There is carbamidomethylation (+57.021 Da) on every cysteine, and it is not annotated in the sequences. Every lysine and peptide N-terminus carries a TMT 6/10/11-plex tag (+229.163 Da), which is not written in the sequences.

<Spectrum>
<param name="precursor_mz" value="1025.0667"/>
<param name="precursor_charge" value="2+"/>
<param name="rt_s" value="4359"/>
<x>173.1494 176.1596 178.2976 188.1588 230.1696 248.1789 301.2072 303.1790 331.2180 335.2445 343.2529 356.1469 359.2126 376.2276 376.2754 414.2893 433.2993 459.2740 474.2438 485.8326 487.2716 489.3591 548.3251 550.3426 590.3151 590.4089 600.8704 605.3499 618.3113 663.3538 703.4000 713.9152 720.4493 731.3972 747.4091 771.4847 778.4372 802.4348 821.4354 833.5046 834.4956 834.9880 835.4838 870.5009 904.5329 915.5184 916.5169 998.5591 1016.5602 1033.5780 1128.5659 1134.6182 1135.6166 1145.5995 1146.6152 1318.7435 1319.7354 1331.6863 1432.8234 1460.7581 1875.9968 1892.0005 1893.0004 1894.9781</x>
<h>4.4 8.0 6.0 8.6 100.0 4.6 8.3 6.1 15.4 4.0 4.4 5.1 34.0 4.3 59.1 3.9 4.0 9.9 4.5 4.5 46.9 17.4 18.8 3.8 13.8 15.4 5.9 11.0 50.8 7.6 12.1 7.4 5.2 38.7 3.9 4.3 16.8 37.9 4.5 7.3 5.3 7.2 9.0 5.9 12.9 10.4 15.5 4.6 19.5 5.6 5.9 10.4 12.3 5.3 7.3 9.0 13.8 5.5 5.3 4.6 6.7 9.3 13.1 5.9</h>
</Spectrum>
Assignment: EQMIALTEANETLK (confident)
Backbone bonds with an ion: 11 of 13
Neutral mass: 2048.119 Da
What each peak is: 230.1696 intact tag, 331.2180 a(1), 359.2126 b(1), 376.2754 y(1), 459.2740 a(2), 487.2716 b(2), 489.3591 y(2), 590.3151 a(3), 590.4089 y(3), 618.3113 b(3), 703.4000 a(4), 731.3972 b(4), 802.4348 b(5), 904.5329 y(6), 915.5184 b(6), 998.5591 b(7)-H2O, 1016.5602 b(7), 1033.5780 y(7), 1134.6182 y(8), 1135.6166 y(8) isotope, 1145.5995 b(8), 1318.7435 y(10), 1319.7354 y(10) isotope

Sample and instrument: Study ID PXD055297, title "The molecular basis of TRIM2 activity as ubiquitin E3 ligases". Species listed for the study: Homo sapiens and Mus musculus. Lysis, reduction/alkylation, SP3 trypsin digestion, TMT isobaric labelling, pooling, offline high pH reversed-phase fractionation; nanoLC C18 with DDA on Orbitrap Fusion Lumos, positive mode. Recorded for this sample: method: TMT isobaric labelling, high pH reversed-phase fractionation, nanoLC-MS/MS DDA; fraction: fraction 11. The protease here was trypsin. Method used for fragmentation: HCD.